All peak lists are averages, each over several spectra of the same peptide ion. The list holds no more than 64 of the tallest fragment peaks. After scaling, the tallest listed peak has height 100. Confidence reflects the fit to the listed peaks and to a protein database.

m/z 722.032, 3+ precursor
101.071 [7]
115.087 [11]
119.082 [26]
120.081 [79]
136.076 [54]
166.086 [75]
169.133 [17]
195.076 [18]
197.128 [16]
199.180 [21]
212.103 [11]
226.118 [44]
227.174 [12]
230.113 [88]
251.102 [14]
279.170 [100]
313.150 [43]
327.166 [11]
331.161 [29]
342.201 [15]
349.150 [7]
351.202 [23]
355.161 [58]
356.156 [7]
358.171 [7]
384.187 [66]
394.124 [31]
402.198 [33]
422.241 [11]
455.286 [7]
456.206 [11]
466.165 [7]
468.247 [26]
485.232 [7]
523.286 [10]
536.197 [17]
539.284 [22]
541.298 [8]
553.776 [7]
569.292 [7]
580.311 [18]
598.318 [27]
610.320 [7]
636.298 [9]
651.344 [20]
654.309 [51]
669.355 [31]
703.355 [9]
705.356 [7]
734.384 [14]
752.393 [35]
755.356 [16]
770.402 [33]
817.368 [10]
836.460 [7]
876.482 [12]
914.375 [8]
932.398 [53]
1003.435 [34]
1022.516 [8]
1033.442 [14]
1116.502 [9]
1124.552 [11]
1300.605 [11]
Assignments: 101.071 Imm-Q, 120.081 Imm-F, 136.076 Imm-Y, 166.086 y1, 169.133 int. PV-CO, 197.128 int. PV, 199.180 int. II-CO, 212.103 b2-H2O, 226.118 int. PQ, 227.174 int. II, 230.113 b2, 279.170 y2, 313.150 b3-H2O, 327.166 int. TPQ, 331.161 b3, 355.161 int. PQE, 384.187 b4-H2O, 394.124 int. DYD, 402.198 b4, 456.206 int. TPQE, 468.247 int. PQEL, 539.284 int. PQELA, 580.311 b6-H2O, 598.318 b6, 651.344 b7-H2O, 654.309 int. PQELAD, 669.355 b7, 752.393 b8-H2O, 770.402 b8, 1022.516 y9-H2O, 1124.552 b11
Suggested sequence: TQTAPVATPQELADYDAIIF, strong
PTMs: none; Molecular formula: C98H150N22O33; Monoisotopic mass: 2163.0736 Da; Matched intensity: 72%; Cleavages seen: 9 of 19

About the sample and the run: The specimen is from Escherichia coli. Dissociation method: HCD.